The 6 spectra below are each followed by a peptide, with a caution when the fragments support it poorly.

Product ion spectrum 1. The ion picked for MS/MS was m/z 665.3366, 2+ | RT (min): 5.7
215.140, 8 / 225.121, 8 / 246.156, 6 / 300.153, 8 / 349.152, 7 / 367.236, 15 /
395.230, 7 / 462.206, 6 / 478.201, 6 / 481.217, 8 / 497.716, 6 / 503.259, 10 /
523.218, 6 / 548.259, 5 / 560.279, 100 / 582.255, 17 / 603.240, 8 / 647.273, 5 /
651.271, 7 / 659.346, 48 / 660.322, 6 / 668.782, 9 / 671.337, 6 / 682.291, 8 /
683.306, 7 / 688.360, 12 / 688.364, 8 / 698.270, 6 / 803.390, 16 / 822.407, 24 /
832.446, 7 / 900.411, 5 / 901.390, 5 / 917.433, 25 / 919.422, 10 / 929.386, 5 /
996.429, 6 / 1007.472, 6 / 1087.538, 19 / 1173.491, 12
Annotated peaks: {"688.36": "y7", "803.39": "y8", "917.43": "y9", "1087.54": "y11", "300.15": "b3", "671.34": "y7-NH3", "900.41": "y9-NH3", "225.12": "b2-H2O", "395.23": "b4-H2O", "996.43": "b10-NH3", "215.14": "a2"}
Best match: ELGLNDGENAIGK
Chance of being right: 90%
Mass error: +1.1 ppm | Species: Acetivibrio thermocellus | Stretches of unproven order: E1-L2, G7-K13

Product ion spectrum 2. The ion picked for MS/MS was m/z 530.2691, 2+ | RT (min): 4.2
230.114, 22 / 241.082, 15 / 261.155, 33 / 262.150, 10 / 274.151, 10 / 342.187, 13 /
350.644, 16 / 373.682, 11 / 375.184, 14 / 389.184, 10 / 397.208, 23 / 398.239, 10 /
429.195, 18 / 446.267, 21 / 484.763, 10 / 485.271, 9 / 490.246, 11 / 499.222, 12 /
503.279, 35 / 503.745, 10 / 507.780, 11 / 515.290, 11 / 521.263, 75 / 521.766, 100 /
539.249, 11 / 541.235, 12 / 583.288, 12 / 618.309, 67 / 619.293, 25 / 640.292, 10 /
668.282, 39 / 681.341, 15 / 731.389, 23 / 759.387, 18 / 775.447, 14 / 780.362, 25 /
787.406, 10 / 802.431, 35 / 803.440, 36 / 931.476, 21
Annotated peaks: {"261.16": "y2", "503.28": "y4", "618.31": "y5", "731.39": "y6", "802.43": "y7", "931.48": "y8", "485.27": "y4-H2O", "241.08": "b2-NH3", "539.25": "b5-H2O", "668.28": "b6-H2O", "230.11": "a2", "521.26": "p-H2O^2", "521.77": "p-NH3^2", "429.20": "EALD internal", "803.44": "y7+i"}
Best match: QEALDEINK
Chance of being right: 99%
Mass error: -0.7 ppm | Species: Acetivibrio thermocellus | Stretches of unproven order: E6-I7, N8-K9

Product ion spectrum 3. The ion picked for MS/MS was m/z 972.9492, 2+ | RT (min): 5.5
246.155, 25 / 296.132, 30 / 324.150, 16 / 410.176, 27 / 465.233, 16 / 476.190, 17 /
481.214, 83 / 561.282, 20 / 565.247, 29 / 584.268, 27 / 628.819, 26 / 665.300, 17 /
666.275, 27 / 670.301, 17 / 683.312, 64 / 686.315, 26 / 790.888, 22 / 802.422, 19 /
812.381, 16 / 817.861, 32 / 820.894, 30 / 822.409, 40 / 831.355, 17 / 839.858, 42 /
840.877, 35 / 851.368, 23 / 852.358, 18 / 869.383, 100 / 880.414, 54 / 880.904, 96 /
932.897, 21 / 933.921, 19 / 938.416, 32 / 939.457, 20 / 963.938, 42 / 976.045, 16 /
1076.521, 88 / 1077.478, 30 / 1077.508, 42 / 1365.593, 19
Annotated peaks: nothing assigned
Best match: not identified

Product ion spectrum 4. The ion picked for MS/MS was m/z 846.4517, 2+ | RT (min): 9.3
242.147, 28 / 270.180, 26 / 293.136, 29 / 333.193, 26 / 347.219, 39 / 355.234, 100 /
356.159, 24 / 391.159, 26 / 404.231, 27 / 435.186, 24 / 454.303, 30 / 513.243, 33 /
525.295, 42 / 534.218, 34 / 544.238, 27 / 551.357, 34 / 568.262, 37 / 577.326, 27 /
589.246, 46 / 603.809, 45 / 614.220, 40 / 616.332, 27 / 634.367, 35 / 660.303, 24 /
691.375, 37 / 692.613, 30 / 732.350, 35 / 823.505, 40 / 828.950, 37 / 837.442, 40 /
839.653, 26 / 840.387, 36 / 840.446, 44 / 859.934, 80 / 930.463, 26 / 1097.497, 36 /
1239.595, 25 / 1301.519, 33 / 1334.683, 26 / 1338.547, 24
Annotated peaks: {"691.38": "y6", "242.15": "b2", "355.23": "b3", "454.30": "b4", "837.44": "p-H2O^2"}
Best match: IQLVGDDLFVTNTTR
Chance of being right: 50%
Next best: other, 50%

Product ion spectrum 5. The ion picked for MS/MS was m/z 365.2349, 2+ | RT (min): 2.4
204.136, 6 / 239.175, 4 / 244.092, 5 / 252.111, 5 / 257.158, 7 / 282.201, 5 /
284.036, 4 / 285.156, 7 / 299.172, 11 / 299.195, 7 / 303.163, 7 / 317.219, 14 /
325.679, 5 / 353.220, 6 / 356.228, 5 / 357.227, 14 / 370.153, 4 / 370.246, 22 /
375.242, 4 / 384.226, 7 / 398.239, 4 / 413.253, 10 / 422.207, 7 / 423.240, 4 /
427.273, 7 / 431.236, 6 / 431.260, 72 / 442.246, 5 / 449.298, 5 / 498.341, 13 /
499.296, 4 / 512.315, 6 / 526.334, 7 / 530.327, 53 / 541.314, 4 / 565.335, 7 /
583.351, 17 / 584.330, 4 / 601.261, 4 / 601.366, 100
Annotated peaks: {"204.14": "y2", "317.22": "y3", "431.26": "y5", "530.33": "y6", "601.37": "y7", "356.23": "b4", "413.25": "b5", "526.33": "b6", "583.35": "b7", "257.16": "y6-NH3^2", "584.33": "y7-NH3", "565.34": "b7-H2O", "498.34": "a6", "285.16": "AVGG internal"}
Best match: KAVGGLGK
Chance of being right: 95%
Mass error: +1.1 ppm | Species: Homo sapiens | Stretches of unproven order: none

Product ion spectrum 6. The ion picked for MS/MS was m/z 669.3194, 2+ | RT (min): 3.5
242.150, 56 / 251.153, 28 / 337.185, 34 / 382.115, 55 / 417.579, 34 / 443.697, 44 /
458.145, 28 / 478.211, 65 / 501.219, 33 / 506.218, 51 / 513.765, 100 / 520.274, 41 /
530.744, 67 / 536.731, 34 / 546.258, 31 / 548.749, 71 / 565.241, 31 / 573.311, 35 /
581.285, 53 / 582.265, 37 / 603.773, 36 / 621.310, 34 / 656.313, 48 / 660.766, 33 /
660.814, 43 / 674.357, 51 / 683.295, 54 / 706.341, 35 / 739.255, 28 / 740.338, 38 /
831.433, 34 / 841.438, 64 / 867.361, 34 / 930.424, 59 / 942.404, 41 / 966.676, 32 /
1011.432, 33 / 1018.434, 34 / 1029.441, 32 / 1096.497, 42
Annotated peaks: {"683.30": "y5", "942.40": "y8", "1096.50": "y10", "548.75": "y10^2", "242.15": "b2", "603.77": "y11-H2O^2", "660.81": "p-NH3^2"}
Best match: IQPGTGTTEYDR
Chance of being right: 60%
Next best: other, 40%

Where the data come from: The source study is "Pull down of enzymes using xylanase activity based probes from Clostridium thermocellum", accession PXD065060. Material from Acetivibrio thermocellus DSM 2360 was analysed. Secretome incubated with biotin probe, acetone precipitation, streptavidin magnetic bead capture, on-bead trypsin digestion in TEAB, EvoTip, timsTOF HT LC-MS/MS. The sample: strain: DSM 2360; material: secretome; medium: MTC medium with cellobiose. Proteins were subjected to digestion with trypsin. Analysis was carried out on timsTOF HT.